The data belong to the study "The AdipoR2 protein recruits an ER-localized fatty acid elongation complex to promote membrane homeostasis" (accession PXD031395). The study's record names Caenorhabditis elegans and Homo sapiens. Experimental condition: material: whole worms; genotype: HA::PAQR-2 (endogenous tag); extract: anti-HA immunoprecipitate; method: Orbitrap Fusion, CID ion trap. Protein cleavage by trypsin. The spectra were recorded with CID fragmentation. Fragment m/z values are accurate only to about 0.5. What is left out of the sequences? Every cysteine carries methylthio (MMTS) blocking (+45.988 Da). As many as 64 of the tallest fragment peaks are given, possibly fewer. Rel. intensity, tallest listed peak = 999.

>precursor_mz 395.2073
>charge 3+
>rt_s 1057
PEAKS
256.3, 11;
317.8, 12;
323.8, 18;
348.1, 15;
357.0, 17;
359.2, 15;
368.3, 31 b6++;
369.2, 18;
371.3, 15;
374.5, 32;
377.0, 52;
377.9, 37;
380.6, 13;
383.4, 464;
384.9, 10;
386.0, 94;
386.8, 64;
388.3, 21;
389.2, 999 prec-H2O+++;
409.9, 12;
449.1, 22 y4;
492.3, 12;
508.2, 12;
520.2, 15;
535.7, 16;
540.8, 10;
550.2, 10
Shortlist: {"RLSYNTTSNK": 0.95}
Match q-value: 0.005
Protein: Large ribosomal subunit protein eL34 (rpl-34, A3QMC5)
Position in protein: 10-19
Taxon: Caenorhabditis elegans
Neutral mass: 1182.600 Da
Order not shown by the fragments: R1-T6, T7-K10